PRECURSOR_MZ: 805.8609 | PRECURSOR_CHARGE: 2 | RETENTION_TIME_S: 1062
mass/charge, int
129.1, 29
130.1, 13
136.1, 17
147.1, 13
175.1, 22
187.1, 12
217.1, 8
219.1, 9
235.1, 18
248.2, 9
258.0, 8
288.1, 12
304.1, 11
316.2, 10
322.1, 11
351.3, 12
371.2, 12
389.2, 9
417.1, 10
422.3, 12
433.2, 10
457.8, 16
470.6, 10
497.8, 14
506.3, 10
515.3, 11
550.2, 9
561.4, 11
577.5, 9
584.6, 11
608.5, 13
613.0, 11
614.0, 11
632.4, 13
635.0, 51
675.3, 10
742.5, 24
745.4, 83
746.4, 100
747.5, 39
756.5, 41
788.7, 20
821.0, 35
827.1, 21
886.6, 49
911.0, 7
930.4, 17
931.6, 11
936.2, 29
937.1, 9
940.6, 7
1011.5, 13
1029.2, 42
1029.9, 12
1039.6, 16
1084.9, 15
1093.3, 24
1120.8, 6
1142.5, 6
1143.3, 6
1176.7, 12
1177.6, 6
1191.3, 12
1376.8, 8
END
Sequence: SM(ox)SLDMGQPSQANTK (prob. 0.99)
Modifications: oxidation on M2; Molecular formula: C63H107N19O26S2; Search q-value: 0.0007; Protein: Neurofibromin (Nf1, Q04690); Protein positions: 2523-2537; Protein's organism: Mus musculus; Neutral mass: 1609.707 Da
Labelled peaks: 745.4 = y_7, 129.1 = y_1-18, 235.1 = b_2, 930.4 = y_9, 147.1 = y_1, 1176.7 = y_11, 322.1 = b_3, 931.6 = y_9 M+1, 304.1 = b_3-18, 561.4 = y_5, 433.2 = y_4, 417.1 = b_4-18, 550.2 = b_5, 248.2 = y_2, 1376.8 = y_13, 217.1 = b_2-18, 1177.6 = y_11 M+1

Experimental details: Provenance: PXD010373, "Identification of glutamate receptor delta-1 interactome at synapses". Source organism: Mus musculus. Digestion: trypsin. Instrument and fragmentation method: Orbitrap Fusion Lumos, HCD. MS2 resolution: low (0.5 m/z tolerance).